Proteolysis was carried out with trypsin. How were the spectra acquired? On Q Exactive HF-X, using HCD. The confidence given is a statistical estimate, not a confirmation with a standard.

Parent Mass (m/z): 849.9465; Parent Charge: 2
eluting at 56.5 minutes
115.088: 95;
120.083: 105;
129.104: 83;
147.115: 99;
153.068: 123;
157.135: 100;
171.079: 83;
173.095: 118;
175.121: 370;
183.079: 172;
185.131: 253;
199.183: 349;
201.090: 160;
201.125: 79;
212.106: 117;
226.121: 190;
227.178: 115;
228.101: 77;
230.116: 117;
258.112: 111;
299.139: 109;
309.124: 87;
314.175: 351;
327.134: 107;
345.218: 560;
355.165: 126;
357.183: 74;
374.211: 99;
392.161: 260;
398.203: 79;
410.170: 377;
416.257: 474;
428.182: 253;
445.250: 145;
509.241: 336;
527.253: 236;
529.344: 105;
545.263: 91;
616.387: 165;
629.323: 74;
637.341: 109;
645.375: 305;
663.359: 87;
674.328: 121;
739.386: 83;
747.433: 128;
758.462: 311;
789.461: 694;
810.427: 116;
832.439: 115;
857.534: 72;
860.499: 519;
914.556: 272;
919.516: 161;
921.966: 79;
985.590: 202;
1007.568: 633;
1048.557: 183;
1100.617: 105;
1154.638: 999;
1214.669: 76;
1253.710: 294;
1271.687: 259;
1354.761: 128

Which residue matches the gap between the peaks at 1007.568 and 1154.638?
They sit 147.070 apart, and that matches phenylalanine (F) (residue mass 147.068).

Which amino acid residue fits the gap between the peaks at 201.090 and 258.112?
It works out to 57.022, which fits glycine (G) (residue mass 57.021).

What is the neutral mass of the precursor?
Taking the proton mass 1.00728 off the m/z and then multiplying by 2 gives 1697.878 Da.

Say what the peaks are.
120.083 immonium F | 129.104 y1-H2O | 147.115 y1 | 157.135 internal IA-CO | 173.095 a2 | 183.079 b2-H2O | 185.131 internal IA | 201.090 b2 | 201.125 internal TV | 230.116 a3 | 258.112 b3 | 327.134 b4-H2O | 345.218 y3 | 374.211 internal PYI | 416.257 y4 | 428.182 b5-H2O | 445.250 internal APYI | 527.253 b6-H2O | 529.344 y5 | 545.263 b6 | 674.328 b7-H2O | 789.461 y7 | 860.499 y8 | 1007.568 y9 | 1154.638 y10 | 1253.710 y11 | 1354.761 y12

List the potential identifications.
EAGSTVFFAPYIAPTK
Chance of being right: 90%